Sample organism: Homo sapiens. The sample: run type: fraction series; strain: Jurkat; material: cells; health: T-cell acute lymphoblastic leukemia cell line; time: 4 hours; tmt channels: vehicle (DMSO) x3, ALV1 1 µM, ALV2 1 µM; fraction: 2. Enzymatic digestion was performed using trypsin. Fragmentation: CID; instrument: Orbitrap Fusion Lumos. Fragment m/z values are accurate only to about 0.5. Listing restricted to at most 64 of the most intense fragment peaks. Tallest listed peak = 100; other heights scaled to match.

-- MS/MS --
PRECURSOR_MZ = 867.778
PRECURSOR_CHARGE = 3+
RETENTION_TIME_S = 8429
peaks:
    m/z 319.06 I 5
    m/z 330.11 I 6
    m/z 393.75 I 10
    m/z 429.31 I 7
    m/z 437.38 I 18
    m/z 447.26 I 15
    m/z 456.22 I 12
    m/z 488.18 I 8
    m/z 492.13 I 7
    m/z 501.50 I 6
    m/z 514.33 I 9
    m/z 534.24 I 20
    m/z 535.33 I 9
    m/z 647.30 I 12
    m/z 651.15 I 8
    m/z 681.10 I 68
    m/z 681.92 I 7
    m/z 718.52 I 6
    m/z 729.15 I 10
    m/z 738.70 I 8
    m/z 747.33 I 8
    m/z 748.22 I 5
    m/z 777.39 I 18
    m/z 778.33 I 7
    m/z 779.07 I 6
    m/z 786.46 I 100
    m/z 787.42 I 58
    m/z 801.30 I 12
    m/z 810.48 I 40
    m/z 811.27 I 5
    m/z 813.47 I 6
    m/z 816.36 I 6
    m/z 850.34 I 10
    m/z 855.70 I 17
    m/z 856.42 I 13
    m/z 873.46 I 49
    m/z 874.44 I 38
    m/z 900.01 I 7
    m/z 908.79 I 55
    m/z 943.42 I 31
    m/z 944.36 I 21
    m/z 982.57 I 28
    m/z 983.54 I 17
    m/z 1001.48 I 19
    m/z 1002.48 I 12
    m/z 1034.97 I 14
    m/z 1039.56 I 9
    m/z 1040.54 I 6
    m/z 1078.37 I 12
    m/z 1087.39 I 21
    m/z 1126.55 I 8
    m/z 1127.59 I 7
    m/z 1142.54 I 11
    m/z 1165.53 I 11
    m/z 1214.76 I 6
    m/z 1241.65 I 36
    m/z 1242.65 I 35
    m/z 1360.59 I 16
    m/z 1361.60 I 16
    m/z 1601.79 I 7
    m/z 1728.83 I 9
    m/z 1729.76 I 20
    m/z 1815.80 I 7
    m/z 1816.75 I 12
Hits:
- (ac)-MVGVK(tmt)PVGSDPDFQPELSGAGSR (99%)
Modifications: acetylation on the N-terminus and a TMT 6/10/11-plex tag on K5; Calculated mass: 2600.3107 Da; Explained intensity: 73%; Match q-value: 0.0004; From protein: Thioredoxin-like protein 1 (TXNL1, O43396); Residues: 1-23; Organism: Homo sapiens; Neutral mass: 2600.312 Da
Peak labels: 319.06 y3 +GSR; 447.26 y5 +GA; 534.24 y6 +S; 647.30 y7 +L; 873.46 y9 +PE; 437.38 y9++; 1001.48 y10 +Q; 501.50 y10++; 1360.59 y13 +PDF; 681.10 y13++; 810.48 y16++ +GSD; 1815.80 y18 +PV; 908.79 y18++; 1087.39 y19++ +K(tmt); 1165.53 y21++ +GV; 777.39 y21+++; 1214.76 y22++ +V; 330.11 b3 +(ac)-MVG; 786.46 b5 +VK(tmt); 393.75 b5++; 982.57 b7 +PV; 1039.56 b8 +G; 1126.55 b9 +S; 1241.65 b10 +D; 1728.83 b14; 1034.97 b17++ +PEL; 1142.54 b20++ +SGA; 1601.79 y16-H2O; 718.52 b12-H2O++; 801.30 y16-H2O++ or b13++; 1078.37 b18++ or y19-H2O++; 535.33 y6 iso1; 787.42 b5 iso1; 983.54 b7 iso1; 1002.48 y10 iso1; 1040.54 b8 iso1; 1242.65 b10 iso1; 1361.60 y13 iso1